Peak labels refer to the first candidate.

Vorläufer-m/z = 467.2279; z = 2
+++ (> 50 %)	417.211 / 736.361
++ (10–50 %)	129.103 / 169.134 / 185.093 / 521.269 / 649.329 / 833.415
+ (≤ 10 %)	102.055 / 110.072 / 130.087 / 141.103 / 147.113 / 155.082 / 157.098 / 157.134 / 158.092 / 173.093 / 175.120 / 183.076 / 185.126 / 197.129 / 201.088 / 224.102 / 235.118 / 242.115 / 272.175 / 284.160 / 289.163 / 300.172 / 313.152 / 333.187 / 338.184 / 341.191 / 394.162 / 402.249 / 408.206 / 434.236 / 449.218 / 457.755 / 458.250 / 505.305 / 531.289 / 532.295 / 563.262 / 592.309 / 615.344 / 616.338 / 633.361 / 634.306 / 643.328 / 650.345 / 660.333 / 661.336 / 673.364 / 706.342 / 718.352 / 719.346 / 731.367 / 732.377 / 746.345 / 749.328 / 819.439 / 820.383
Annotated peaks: 147.113 -> y1, 563.262 -> y5, 634.306 -> y6, 749.328 -> y7, 185.126 -> b2, 129.103 -> y1-H2O, 130.087 -> y1-NH3, 157.134 -> a2
Peptide: IADAMNNGK (confidence 0.90)
Theoretical neutral mass: 932.4386 Da | Error: +2.9 ppm | Backbone bonds with an ion: 4 of 8 | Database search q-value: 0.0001 | Precursor neutral mass: 932.441 Da | Residues whose order the peaks leave open: I1-A2, M5-G8
Probably co-isolated: EAAEEINR (2+, m/z 466.23): 175.120 -> y1, 201.088 -> b2, 289.163 -> y2, 402.249 -> y3, 531.289 -> y4, 660.333 -> y5, 731.367 -> y6

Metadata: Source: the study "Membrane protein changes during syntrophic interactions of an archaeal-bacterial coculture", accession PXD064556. The study's record names Nitratidesulfovibrio vulgaris str. Hildenborough and Methanococcus maripaludis S2. Experimental condition: material: whole cells; medium: CCMA medium, anaerobic, 37 °C; time: stationary phase. Digestion protease: trypsin. Which instrument and fragmentation? Orbitrap Exploris 480 and HCD.